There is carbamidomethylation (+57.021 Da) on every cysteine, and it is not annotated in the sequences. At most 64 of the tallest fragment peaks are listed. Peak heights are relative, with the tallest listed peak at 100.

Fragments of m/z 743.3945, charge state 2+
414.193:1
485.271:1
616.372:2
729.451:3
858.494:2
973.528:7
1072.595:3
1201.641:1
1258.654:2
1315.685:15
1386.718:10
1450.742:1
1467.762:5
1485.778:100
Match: VAGGEVDEINNLKK, probability 0.99
PTMs: none
Elemental formula: C63H108N18O23
Precursor mass error: -6.1 ppm
Cleavages seen: 9 of 13
Protein match: Serine hydroxymethyltransferase (PDIGIT_LOCUS11891, A0A9W4UPI5)
Fragment matches: 414.19: b5 | 616.37: y5 | 729.45: y6 | 858.49: y7 | 973.53: y8 | 1072.60: y9 | 1201.64: y10 | 1258.65: y11 | 1315.69: y12 | 1386.72: y13 | 1485.78: p

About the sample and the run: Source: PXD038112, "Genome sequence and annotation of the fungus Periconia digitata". The sample comes from Periconia digitata. Experimental condition: strain: Y3 (CNCM I-4278); material: mycelium. Digest: trypsin. Measurements were performed with timsTOF Pro as the instrument.